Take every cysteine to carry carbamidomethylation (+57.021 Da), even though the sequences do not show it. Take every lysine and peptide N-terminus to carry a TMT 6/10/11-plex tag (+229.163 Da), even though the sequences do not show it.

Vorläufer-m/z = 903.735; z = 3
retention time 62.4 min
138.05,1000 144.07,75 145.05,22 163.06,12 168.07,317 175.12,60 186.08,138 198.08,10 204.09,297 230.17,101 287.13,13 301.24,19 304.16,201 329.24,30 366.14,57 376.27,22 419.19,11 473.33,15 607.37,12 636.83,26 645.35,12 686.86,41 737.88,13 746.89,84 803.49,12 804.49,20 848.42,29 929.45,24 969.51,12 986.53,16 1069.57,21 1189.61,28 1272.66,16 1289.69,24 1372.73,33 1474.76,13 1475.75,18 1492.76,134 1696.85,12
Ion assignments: 175.12 -> y1, 304.16 -> y2, 419.19 -> y3, 329.24 -> b1, 986.53 -> b7, 287.13 -> y2-NH3, 969.51 -> b7-NH3, 301.24 -> a1, 138.05 -> HexNAc fragment oxonium, 144.07 -> HexNAc fragment oxonium, 168.07 -> HexNAc-2H2O oxonium, 186.08 -> HexNAc-H2O oxonium, 204.09 -> HexNAc oxonium, 366.14 -> HexHexNAc oxonium, 645.35 -> Y0++, 746.89 -> Y1++, 848.42 -> Y2++, 929.45 -> Y3++, 1289.69 -> Y0, 1492.76 -> Y1, 230.17 -> whole tag
Interpretation: VN(HexNAc3Hex5)VTVEDER
Probability: 0.90
Competing matches: none close
Organism: Homo sapiens
Measured neutral mass: 2708.183 Da

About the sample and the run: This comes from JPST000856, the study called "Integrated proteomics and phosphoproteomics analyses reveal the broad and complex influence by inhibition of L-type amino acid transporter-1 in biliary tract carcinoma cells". The sample originates from Homo sapiens. Sample conditions: strain: HuCCT1; material: biliary tract cancer cells; extract: whole proteome. Proteolysis was carried out with trypsin. What were the spectra measured on? Q Exactive.